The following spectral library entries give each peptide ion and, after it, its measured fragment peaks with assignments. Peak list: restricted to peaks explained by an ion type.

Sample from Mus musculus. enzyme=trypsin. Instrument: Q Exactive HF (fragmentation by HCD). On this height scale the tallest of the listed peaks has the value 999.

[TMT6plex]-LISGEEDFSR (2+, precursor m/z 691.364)
120.081	357	immonium F
145.061	12	int. SG
158.093	194	y1-NH3+
175.119	459	y1+
187.072	45	int. GE
201.124	17	int. IS
207.113	22	int. FS-CO
227.066	17	int. ED-H2O
230.171	999	tag ion
235.108	89	int. FS
245.077	53	int. ED
245.125	189	y2-NH3+
262.151	67	y2+
274.104	47	int. SGE
315.259	224	a1+
343.254	375	b1+
374.119	18	int. EED
391.209	47	y3-H2O+
392.145	18	int. EDF
392.193	59	y3-NH3+
403.146	41	int. SGEE
409.220	568	y3+
428.343	51	a2+
431.141	17	int. GEED
456.338	159	b2+
506.237	19	y4-H2O+
507.220	44	y4-NH3+
524.247	136	y4+
525.359	16	b3-H2O+
543.370	63	b3+
582.382	12	b4-H2O+
600.392	87	b4+
653.289	75	y5+
701.440	52	a5+
729.436	131	b5+
839.352	17	y7+
858.477	82	b6+
926.387	115	y8+
973.505	230	b7+
1039.470	110	y9+
Probability: 0.99